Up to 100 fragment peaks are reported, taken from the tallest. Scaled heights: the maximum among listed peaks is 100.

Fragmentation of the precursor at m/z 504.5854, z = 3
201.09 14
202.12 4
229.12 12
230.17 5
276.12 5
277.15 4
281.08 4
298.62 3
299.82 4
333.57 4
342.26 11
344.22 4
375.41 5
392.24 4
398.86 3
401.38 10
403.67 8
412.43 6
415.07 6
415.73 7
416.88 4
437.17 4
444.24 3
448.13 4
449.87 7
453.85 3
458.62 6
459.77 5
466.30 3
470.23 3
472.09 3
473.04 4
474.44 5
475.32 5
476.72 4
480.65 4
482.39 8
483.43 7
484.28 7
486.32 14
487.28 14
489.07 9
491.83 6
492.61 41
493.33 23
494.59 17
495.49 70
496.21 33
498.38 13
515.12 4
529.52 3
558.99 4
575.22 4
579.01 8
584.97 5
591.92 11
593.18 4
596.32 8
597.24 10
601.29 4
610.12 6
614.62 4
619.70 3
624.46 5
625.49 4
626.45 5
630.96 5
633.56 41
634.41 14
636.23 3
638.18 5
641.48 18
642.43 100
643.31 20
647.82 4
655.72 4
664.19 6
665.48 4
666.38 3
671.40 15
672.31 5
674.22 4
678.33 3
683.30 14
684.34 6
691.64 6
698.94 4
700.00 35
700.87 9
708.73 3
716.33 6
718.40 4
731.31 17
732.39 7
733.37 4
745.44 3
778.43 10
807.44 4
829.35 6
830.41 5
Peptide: DLDKPFLSNSTM(ox)K
Conf.: firm
Formula: C65H106N16O23S | Error: +0.4 ppm | Intensity explained: 24% | Cleavages seen: 6 of 12 | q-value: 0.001 | Order not fixed by the main ion series: D1-L2, K4-F6, S10-K13
Annotation: 642.43 = y11++, 633.56 = y11-H2O++, 201.09 = a2, 683.30 = y6 or b12++, 229.12 = b2, 342.26 = y6++, 482.39 = y4, 596.32 = y5, 716.33 = b6, 829.35 = b7, 344.22 = b3

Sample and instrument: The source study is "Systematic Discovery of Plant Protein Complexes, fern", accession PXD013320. Material from Ceratopteris richardii was analysed. The proteins underwent trypsin digestion. The peptides were measured on Orbitrap Fusion. Fragment m/z values are accurate only to about 0.5.